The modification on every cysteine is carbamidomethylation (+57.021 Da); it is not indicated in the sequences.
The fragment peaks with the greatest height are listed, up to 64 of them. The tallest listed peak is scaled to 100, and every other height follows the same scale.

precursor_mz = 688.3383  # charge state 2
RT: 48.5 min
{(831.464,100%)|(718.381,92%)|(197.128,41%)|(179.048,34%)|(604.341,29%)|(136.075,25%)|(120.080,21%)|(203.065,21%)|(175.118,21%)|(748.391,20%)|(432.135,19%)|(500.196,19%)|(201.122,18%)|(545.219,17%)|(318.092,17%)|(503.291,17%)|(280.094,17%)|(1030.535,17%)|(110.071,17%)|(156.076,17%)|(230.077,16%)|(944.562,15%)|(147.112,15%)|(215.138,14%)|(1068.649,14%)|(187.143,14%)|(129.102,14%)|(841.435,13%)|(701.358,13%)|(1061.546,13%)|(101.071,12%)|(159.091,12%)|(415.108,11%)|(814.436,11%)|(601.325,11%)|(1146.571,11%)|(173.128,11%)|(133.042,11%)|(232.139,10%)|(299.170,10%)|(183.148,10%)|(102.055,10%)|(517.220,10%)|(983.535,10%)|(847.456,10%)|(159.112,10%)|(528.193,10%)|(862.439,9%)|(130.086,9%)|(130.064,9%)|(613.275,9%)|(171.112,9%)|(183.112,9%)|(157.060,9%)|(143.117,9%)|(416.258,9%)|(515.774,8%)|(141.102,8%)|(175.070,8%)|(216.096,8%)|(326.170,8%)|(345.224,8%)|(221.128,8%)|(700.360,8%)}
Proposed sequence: SDDNLLNTSALGR
Estimated confidence: fairly high, 90%
Modified residues: none
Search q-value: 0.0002
Order not shown by the fragments: S1-D2
Fragment assignments: 143.117 [internal LG-CO], 171.112 [internal LG], 175.070 [a2], 175.118 [y1], 203.065 [b2], 216.096 [internal NT], 230.077 [internal DN], 232.139 [y2], 318.092 [b3], 345.224 [y3], 415.108 [b4-NH3], 416.258 [y4], 432.135 [b4], 503.291 [y5], 517.220 [a5], 528.193 [b5-NH3], 545.219 [b5], 604.341 [y6], 701.358 [y7-NH3], 718.381 [y7], 814.436 [y8-NH3], 831.464 [y8]

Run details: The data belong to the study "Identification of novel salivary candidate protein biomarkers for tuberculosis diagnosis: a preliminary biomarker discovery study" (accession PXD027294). The sample was obtained from Homo sapiens. Saliva from people presenting with symptoms suggestive of tuberculosis was profiled by label-free shotgun proteomics to find candidate diagnostic protein biomarkers. Eleven confirmed TB cases were age-matched with eleven patients with other respiratory diseases, and pooled TB and non-TB samples were also run. Conditions of this sample: material: saliva. Proteolytic enzyme: trypsin. Spectra from Q Exactive, fragmentation method HCD.